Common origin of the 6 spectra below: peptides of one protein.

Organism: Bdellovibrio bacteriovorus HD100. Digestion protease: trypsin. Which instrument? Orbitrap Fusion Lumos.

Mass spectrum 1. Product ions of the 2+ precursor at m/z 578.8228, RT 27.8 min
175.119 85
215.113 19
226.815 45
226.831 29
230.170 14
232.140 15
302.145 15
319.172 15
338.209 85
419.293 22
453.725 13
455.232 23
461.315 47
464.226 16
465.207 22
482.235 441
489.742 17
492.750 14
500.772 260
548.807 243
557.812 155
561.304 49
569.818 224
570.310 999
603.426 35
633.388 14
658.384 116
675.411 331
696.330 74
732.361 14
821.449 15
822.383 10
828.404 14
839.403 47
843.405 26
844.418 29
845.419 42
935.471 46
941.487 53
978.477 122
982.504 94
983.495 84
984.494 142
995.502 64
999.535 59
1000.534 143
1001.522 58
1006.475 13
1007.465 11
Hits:
- (+304.21)-RVDYSGR (near certain)
Labelled peaks:
570.310: precursor-17(2+)
482.235: y4
675.411: b3
569.818: precursor-18(2+)
658.384: b3-17
175.119: y1
696.330: y6
461.315: b1
465.207: y4-17
215.113: y2-17
464.226: y4-18
319.172: y3
232.140: y2
821.449: b4-17
302.145: y3-17

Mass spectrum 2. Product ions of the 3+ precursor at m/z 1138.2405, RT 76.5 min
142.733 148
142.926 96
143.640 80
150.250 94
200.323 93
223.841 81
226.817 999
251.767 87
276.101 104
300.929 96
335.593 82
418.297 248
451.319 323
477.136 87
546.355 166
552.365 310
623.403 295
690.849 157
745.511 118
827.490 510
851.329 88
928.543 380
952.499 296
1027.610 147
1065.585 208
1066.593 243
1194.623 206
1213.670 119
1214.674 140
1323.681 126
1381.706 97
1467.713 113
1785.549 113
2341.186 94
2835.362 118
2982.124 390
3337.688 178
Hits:
- (+304.21)-IQYQDIEEGSTM(+15.99)QEQVDAVTGFATK(+304.21) (near certain)
Labelled peaks:
827.490: y5
928.543: y6
451.319: y1
552.365: y2
952.499: b5
623.403: y3
418.297: b1
1066.593: b6 M+1
1065.585: b6
1194.623: b7
546.355: b2
1027.610: y7
1214.674: y9 M+1
1323.681: b8
1213.670: y9
1467.713: b10
276.101: internal M(+15.99)Q

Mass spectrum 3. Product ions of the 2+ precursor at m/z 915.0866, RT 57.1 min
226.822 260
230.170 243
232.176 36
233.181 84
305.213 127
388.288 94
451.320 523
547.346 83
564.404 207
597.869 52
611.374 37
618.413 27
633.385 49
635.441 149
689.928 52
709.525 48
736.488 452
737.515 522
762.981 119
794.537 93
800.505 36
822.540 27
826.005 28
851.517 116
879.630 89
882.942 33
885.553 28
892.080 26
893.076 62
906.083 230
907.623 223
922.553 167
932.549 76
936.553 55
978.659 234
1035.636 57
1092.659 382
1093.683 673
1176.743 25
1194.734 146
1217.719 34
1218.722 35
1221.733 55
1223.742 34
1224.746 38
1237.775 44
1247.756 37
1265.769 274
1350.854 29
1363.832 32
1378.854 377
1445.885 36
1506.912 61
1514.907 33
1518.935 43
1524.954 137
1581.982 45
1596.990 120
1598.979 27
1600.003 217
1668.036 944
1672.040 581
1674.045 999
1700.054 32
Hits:
- (+304.21)-K(+304.21)GLADTALK(+304.21) (near certain)
Labelled peaks:
1093.683: b5
451.320: y1
737.515: b1
736.488: y4
1092.659: y8
1378.854: b8
1265.769: b7
978.659: b4
906.083: precursor-18(2+)
907.623: b3
564.404: y2
922.553: y6
635.441: y3
1194.734: b6
305.213: cleaved tag
851.517: y5
794.537: b2
879.630: a3
547.346: b5(2+)
1035.636: y7
597.869: b6(2+)
689.928: b8(2+)
633.385: b7(2+)
709.525: a1
1237.775: a7
1247.756: b7-18
1350.854: a8
618.413: y3-17

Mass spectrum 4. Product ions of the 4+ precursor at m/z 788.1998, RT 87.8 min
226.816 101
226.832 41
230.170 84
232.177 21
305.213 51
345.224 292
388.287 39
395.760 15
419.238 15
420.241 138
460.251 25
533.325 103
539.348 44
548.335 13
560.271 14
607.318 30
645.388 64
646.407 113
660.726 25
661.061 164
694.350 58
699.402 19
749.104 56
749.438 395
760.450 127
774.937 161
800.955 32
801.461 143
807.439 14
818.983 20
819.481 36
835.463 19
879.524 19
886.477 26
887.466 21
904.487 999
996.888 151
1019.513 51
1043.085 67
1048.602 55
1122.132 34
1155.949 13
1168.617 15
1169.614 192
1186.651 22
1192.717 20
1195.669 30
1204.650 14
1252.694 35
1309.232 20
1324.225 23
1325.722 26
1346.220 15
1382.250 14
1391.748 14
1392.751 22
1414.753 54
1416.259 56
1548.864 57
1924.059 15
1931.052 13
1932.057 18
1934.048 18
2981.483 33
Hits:
- (+304.21)-DLLNFFDK(+304.21)PK(+304.21)DPLSFDAVR (near certain)
Labelled peaks:
904.487: y8
749.438: b11(3+)
345.224: y3
1169.614: b7
661.061: y12(3+)
774.937: y11(2+)
801.461: b8(2+)
420.241: b1
760.450: b4
646.407: b3
533.325: b2
645.388: internal DK(+304.21)P
694.350: y6
1548.864: y11
1048.602: y13(2+)
305.213: cleaved tag
1019.513: y9
819.481: b13(3+)
1252.694: y16(2+)
1122.132: y14(2+)
607.318: y5
1195.669: y15(2+)
886.477: y8-18
460.251: y4
887.466: y8-17
1309.232: y17(2+)
699.402: y13(3+)
835.463: y16(3+)
560.271: internal PLSFD
807.439: y7
548.335: internal DK(+304.21)

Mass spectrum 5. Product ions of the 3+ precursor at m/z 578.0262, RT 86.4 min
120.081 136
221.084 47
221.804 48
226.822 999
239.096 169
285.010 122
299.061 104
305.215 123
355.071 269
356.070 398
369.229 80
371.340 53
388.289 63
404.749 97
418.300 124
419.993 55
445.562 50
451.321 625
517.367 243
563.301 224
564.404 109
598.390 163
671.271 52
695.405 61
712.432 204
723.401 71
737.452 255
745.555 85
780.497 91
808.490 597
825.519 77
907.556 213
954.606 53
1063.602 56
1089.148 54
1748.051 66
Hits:
- (+304.21)-LVYGAVLNFK(+304.21) (near certain)
Labelled peaks:
451.321: y1
808.490: b5
737.452: b4
517.367: b2
907.556: b6
712.432: y3
598.390: y2
120.081: F immonium
418.300: b1
305.215: cleaved tag
404.749: y4-17(2+)
780.497: a5
825.519: y4
695.405: y3-17

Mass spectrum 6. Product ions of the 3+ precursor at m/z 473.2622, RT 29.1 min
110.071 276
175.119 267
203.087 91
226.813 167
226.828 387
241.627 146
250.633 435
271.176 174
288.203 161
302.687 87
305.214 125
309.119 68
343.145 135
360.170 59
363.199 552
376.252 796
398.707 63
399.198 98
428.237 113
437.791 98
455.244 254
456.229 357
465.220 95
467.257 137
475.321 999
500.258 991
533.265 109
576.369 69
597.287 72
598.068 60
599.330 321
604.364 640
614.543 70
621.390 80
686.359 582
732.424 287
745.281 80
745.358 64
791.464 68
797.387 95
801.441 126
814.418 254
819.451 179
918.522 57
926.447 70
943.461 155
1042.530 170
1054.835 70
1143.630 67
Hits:
- (+304.21)-AVEQSVHTSR (near certain)
Labelled peaks:
475.321: b2
500.258: y4
376.252: b1
604.364: b3
686.359: y6
363.199: y3
250.633: y4(2+)
599.330: y5
732.424: b4
110.071: H immonium
175.119: y1
814.418: y7
819.451: b5
1042.530: y9
943.461: y8
241.627: y4-18(2+)
467.257: precursor-18(3+)
801.441: b5-18
305.214: cleaved tag
399.198: y7-17(2+)
797.387: y7-17
576.369: a3
791.464: a5
398.707: y7-18(2+)
918.522: b6

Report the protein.
DNA-directed RNA polymerase subunit beta' (rpoC, Q6MJ10).

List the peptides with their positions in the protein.
DLLNFFDKPKDPLSFDAVR (3-21), RVDYSGR (346-352), KGLADTALK (767-775), AVEQSVHTSR (930-939), LVYGAVLNFK (983-992), IQYQDIEEGSTMQEQVDAVTGFATK (1021-1045).

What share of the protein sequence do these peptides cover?
A total of 80 of 1375 residues (6%).